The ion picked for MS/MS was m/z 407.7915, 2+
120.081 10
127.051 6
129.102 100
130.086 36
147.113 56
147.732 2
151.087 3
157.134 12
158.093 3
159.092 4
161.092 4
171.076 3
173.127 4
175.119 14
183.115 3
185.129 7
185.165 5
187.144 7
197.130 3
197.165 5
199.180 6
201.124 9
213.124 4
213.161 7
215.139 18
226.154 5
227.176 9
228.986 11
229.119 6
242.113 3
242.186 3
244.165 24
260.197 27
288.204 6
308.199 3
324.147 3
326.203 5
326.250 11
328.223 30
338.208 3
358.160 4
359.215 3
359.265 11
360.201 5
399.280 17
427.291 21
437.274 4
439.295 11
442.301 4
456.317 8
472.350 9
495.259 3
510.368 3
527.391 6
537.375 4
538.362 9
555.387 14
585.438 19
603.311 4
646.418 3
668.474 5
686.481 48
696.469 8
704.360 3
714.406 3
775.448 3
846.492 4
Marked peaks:
- y1, 147.113
- y2, 260.197
- y3, 359.265
- y4, 472.350
- y5, 585.438
- y6, 686.481
- b4, 456.317
- b5, 555.387
- b6, 668.474
- y1-H2O, 129.102
- y1-NH3, 130.086
- y2-H2O, 242.186
- b2-NH3, 213.124
- b4-NH3, 439.295
- b5-H2O, 537.375
- b5-NH3, 538.362
- a5, 527.391
- precursor-NH3++, 399.280
- int(TLL), 328.223
- int(TLLV), 427.291
Possible peptides: {"KTLLVIK": "leaning", "KTILVIK": "doubtful"}
The I/L forms fit the peaks equally well.

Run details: Sample details: organism: Metallosphaera javensis; material: whole cells; treatment: none (host monoculture). Enzymatic digestion was performed using trypsin. The instrument in this experiment was Orbitrap Exploris 480; ions were fragmented by HCD.